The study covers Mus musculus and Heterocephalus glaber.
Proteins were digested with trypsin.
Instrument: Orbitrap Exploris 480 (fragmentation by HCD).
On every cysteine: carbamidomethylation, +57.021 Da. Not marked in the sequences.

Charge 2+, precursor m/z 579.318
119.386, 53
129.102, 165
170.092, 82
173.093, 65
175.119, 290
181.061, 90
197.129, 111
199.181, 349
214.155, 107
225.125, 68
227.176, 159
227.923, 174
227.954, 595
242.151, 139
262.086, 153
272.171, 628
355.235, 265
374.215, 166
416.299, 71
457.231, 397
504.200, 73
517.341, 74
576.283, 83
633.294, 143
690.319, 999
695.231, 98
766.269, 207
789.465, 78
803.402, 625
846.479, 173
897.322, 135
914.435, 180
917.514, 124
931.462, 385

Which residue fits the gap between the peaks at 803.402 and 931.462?
Gap: 128.060 | Match: glutamine (Q) | Residue mass: 128.059

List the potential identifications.
IIQIGGSDAQR (0.99)

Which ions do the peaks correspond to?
[(690.32, "y7+"), (803.40, "y8+"), (457.23, "y9-H2O++"), (931.46, "y9+"), (199.18, "a2+"), (175.12, "y1+"), (355.24, "b3+"), (914.44, "y9-NH3+"), (374.22, "y3+"), (227.18, "b2+"), (633.29, "y6+"), (242.15, "int IQ"), (214.16, "int IQ-CO")]

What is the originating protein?
Tetratricopeptide repeat protein 38 (Ttc38, G5BVB1, Heterocephalus glaber), residues 405 to 415.

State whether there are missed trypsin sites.
None present.

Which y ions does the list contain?
y1, y3, y6, y7, y8 and y9.

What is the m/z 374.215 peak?
Identity of m/z 374.215: y3+ - the last 3 residues (AQR), charge 1+.